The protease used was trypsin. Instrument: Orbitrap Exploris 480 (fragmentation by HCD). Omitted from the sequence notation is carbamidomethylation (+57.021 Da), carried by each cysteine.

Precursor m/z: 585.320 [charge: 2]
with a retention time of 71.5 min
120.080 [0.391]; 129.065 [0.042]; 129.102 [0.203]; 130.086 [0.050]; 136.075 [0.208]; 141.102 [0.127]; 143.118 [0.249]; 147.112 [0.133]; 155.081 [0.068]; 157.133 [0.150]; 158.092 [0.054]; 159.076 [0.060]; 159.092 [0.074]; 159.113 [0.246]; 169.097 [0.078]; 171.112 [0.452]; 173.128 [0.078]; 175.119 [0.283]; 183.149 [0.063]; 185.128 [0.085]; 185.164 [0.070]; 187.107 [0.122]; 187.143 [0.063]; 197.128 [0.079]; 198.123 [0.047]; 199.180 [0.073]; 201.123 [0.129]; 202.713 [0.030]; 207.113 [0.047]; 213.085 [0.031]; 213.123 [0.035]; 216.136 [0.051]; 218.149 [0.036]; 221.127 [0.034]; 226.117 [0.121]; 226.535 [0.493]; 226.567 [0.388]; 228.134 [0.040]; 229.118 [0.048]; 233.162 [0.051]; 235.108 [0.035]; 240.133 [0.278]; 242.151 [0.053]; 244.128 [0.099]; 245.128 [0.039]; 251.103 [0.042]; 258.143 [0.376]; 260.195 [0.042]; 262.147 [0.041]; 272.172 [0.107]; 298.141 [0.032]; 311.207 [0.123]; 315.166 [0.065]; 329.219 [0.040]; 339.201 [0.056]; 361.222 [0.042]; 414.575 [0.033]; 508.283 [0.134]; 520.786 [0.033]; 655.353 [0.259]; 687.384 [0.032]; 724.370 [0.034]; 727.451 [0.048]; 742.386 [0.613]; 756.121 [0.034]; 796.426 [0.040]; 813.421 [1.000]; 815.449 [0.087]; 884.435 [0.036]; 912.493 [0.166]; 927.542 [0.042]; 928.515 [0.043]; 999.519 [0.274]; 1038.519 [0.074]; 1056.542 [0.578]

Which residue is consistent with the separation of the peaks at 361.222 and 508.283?
The match is phenylalanine (F): gap 147.061, residue mass 147.068.

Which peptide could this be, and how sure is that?
IGSVASFFVSR
Reliability: confident, 99%

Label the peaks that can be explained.
| m/z | ion |
|---|---|
| 120.080 | imm F |
| 143.118 | a2 |
| 158.092 | y1-17 |
| 159.076 | internal AS |
| 159.113 | internal SV-28 |
| 169.097 | internal SV-18 |
| 171.112 | b2 |
| 175.119 | y1 |
| 187.107 | internal SV |
| 207.113 | internal SF-28 |
| 226.117 | internal GSV-18 |
| 235.108 | internal SF |
| 240.133 | b3-18 |
| 244.128 | internal GSV |
| 258.143 | b3 |
| 262.147 | y2 |
| 315.166 | internal GSVA |
| 339.201 | b4-18 |
| 361.222 | y3 |
| 508.283 | y4 |
| 655.353 | y5 |
| 724.370 | y6-18 |
| 742.386 | y6 |
| 813.421 | y7 |
| 912.493 | y8 |
| 999.519 | y9 |
| 1038.519 | y10-18 |
| 1056.542 | y10 |

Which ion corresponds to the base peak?
The annotation at m/z 813.421 is y7, which stands for the last 7 residues (ASFFVSR), charge 1+.

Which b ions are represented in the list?
b2 and b3.

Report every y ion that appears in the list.
y1, y2, y3, y4, y5, y6, y7, y8, y9 and y10.